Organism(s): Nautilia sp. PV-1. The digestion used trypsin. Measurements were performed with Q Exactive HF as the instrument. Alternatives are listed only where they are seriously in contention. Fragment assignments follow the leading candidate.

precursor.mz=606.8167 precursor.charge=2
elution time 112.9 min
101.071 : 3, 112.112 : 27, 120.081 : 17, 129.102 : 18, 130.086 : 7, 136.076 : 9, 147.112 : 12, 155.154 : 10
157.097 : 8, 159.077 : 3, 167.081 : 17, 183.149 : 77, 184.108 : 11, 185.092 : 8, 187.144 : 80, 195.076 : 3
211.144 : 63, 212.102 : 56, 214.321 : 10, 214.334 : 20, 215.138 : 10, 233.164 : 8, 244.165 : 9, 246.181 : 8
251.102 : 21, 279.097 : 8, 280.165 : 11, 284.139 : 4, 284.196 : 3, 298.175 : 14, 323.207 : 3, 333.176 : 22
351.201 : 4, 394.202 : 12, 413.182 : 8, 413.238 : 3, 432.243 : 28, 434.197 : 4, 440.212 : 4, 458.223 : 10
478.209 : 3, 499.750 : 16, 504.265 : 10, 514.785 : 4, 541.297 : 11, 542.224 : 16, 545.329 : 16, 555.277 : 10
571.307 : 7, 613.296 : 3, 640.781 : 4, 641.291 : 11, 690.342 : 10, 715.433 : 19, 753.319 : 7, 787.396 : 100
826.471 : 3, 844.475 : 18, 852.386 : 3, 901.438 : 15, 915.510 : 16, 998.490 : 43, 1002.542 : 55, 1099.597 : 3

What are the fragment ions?
147.112 -> y(1) | 246.181 -> y(2) | 504.265 -> y(4) | 690.342 -> y(5) | 787.396 -> y(6) | 394.202 -> y(6)^2 | 901.438 -> y(7) | 998.490 -> y(8) | 499.750 -> y(8)^2 | 215.138 -> b(2) | 129.102 -> y(1)-H2O | 130.086 -> y(1)-NH3 | 187.144 -> a(2) | 284.196 -> a(3) | 413.182 -> internal PWE | 542.224 -> internal PWEE | 641.291 -> internal PWEEV | 753.319 -> internal PNPWEE

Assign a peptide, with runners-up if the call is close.
1. TLPNPWEEVK (prob. 99%)